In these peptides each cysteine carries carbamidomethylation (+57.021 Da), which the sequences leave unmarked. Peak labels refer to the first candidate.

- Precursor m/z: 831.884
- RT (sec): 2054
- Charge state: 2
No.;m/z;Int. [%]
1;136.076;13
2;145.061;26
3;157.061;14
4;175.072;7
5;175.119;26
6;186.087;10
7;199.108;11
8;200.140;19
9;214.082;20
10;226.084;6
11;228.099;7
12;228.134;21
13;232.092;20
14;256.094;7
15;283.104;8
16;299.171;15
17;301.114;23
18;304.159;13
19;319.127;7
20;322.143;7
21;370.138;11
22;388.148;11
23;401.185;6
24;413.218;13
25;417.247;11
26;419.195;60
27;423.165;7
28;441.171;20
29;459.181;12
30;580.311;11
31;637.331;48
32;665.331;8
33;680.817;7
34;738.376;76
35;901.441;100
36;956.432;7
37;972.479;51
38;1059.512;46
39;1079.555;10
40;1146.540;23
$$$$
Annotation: 175.119 (y(1)), 304.159 (y(2)), 417.247 (y(3)), 580.311 (y(4)), 637.331 (y(5)), 738.376 (y(6)), 901.441 (y(7)), 972.479 (y(8)), 1059.512 (y(9)), 1146.540 (y(10)), 145.061 (SG internal), 157.061 (SS-H2O internal), 175.072 (SS internal), 214.082 (SGS-H2O internal), 232.092 (SGS internal), 319.127 (SGSS internal), 136.076 (imm(Y))
Top candidate: (+42.01)-SRSGSSSAYTGYIER (highly likely)
PTMs: acetylation on the N-terminus
Elemental formula: C69H107N21O27
Monoisotopic mass: 1661.7645 Da
Bond coverage: 10 of 14
Protein's organism: Homo sapiens
Observed mass: 1661.753 Da

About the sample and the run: The sample originates from Homo sapiens. Sample details: method: Q Exactive, LC-MS/MS. MS/MS fragmentation: HCD.